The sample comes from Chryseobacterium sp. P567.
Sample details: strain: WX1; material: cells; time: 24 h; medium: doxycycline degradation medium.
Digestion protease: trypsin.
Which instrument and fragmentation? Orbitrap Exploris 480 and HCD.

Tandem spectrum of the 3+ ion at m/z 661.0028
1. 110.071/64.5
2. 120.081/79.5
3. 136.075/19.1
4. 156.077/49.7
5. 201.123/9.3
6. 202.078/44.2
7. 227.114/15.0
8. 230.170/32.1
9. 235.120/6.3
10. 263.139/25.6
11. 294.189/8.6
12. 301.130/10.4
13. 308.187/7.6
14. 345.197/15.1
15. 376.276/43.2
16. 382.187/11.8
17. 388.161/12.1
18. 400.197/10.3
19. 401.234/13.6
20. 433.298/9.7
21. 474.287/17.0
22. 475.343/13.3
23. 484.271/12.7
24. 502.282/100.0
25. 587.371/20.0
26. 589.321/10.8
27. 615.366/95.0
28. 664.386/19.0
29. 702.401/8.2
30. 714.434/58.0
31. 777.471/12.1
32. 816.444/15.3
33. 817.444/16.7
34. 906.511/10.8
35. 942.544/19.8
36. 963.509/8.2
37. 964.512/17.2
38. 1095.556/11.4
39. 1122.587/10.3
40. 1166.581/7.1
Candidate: [TMT6plex]-GNTIVLDFNQSYHPF
Chance of being right: 99%
Calculated monoisotopic mass: 1979.9944 Da
Cleavages seen: 7 of 14
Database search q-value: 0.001
Protein match: DUF1684 domain-containing protein (EU348_14785, A0A411DPU1)
Protein positions: 156-170
Annotation: y2 = 263.14, y3 = 400.20, b2 = 401.23, b3 = 502.28, b4 = 615.37, b5 = 714.43, b7 = 942.54, y3-H2O = 382.19, b3-H2O = 484.27, a3 = 474.29, a4 = 587.37, internal-HP = 235.12, internal-YH = 301.13, internal-SYH = 388.16, Imm-H = 110.07, Imm-F = 120.08, Imm-Y = 136.08, intact tag = 230.17